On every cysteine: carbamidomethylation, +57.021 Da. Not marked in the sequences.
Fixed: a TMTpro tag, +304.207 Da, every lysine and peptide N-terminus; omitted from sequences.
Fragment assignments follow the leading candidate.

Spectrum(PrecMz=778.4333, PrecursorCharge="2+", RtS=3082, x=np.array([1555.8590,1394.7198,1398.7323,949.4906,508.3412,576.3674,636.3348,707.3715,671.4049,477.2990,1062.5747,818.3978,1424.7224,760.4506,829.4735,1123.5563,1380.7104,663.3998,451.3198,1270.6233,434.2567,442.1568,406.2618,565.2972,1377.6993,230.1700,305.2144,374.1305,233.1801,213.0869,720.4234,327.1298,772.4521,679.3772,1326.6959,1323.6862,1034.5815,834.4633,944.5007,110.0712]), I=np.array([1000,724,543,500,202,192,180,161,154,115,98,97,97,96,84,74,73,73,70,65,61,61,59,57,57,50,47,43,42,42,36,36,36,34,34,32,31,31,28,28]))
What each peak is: 1555.8590 is parent | 818.3978 is b4 | 451.3198 is y1 | 305.2144 is tag ion
Likeliest peptide: NVYDSISK with a sodium ion in place of a proton (+21.982 Da); the site is not settled
Posterior probability: 25%
Could also be: TSYTYQGK, 10%
More than one peptide fits the precursor and some of the fragments.
Precursor neutral mass: 1554.852 Da

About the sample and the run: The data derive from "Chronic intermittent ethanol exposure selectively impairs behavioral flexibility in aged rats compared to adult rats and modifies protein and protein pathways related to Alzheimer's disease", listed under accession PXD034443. Organism: Rattus norvegicus. Conditions of this sample: material: hippocampus; time: aged (70 weeks old at start); tmt mix: ethanol gavage and water gavage rats; fraction: 17. Digestion: trypsin. The instrument in this experiment was Q Exactive HF.